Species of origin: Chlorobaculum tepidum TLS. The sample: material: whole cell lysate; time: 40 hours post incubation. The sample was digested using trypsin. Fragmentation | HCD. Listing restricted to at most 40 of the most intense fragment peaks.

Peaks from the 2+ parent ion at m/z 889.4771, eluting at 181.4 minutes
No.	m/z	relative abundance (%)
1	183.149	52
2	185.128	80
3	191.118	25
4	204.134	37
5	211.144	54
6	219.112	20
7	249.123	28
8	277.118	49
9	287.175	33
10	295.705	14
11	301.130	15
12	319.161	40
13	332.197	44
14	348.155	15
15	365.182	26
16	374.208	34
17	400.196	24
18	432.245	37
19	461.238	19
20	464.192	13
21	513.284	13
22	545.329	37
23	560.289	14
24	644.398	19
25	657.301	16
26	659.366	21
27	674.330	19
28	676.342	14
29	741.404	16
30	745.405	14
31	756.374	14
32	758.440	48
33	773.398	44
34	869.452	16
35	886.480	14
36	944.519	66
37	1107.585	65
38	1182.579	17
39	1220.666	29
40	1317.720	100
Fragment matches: {"183.149": "internal PL-CO", "185.128": "b2+", "191.118": "internal AF-CO", "204.134": "y2+", "211.144": "internal PL", "219.112": "internal AF", "249.123": "internal FE-CO", "277.118": "internal FE", "301.130": "internal WN", "319.161": "y3+", "332.197": "b3+", "348.155": "internal AFE", "374.208": "internal PLY", "400.196": "internal WNV", "432.245": "y4+", "461.238": "b4+", "464.192": "internal YWN", "513.284": "internal WNVL", "545.329": "y5+", "560.289": "internal PLYW", "644.398": "y6+", "659.366": "y11++", "674.330": "internal PLYWN", "758.440": "y7+", "773.398": "internal PLYWNV", "944.519": "y8+", "1107.585": "y9+", "1220.666": "y10+", "1317.720": "y11+"}
Candidate: LAFEPLYWNVLLDGK [99%]
Calculated mass: 1776.9451 Da; Error: -3.0 ppm; Share of listed intensity explained: 85%; Source protein: Sulfide dehydrogenase, flavoprotein subunit, putative (CT1025, Q8KDM1); Protein positions: 378-392; Observed mass: 1776.940 Da